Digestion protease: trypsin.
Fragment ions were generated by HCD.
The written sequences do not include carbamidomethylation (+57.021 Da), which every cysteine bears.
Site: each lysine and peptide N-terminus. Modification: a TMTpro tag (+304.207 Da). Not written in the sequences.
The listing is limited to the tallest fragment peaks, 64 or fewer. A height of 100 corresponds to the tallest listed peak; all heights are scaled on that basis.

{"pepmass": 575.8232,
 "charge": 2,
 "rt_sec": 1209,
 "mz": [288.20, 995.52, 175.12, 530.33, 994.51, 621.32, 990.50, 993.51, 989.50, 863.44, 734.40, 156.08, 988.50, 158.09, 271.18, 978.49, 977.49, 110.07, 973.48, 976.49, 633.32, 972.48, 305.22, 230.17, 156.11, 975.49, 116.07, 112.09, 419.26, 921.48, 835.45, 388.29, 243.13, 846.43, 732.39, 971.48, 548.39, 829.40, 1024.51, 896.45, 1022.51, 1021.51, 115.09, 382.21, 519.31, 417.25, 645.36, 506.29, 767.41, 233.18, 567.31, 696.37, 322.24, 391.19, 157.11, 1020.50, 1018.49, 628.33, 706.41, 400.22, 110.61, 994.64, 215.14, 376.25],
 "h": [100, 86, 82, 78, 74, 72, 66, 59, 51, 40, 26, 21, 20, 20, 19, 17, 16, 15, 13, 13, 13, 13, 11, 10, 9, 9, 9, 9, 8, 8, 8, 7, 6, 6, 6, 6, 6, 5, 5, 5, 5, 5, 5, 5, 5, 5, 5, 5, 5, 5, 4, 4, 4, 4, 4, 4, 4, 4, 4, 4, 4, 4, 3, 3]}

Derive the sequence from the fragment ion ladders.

Charge 2+ and m/z 575.8232 put the neutral mass of the precursor at 1149.632 Da.

The y ladder begins at 19.018 (water plus a proton) and is read from the C-terminus:
y1 175.12: +156.10 = R
y2 288.20: +113.08 = L/I
y3 417.25: +129.05 = E
y4 530.33: +113.08 = L/I
y5 645.36: +115.03 = D
y6 732.39: +87.03 = S
Difference between MH+ and the last y ion: 418.25 = N with the terminal +304.21

The b series goes from the N-terminus, and its starting value is a proton (1.007):
b1 419.26: +418.25 = N with the terminal +304.21
b2 506.29: +87.03 = S
b3 621.32: +115.03 = D
b4 734.40: +113.08 = L/I
b5 863.44: +129.04 = E
MH+ minus water minus the last b ion: 269.19 = tentatively L/I + R, order unknown

Calculated mass 1149.631 Da; matched peptide NSDIELR. The steps do not tell L from I, so the letters chosen there are not shown by the ladders.

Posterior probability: 99%
Annotation: 112.09 imm. R-NH3 | 157.11 y1-H2O+ | 158.09 y1-NH3+ | 175.12 y1+ | 215.14 internal IE-CO | 243.13 internal IE | 271.18 y2-NH3+ | 288.20 y2+ | 305.22 cleaved tag | 400.22 y3-NH3+ | 417.25 y3+ | 419.26 b1+ | 506.29 b2+ | 530.33 y4+ | 567.31 prec-NH3++ | 621.32 b3+ | 628.33 y5-NH3+ | 645.36 y5+ | 706.41 a4+ | 732.39 y6+ | 734.40 b4+ | 835.45 a5+ | 863.44 b5+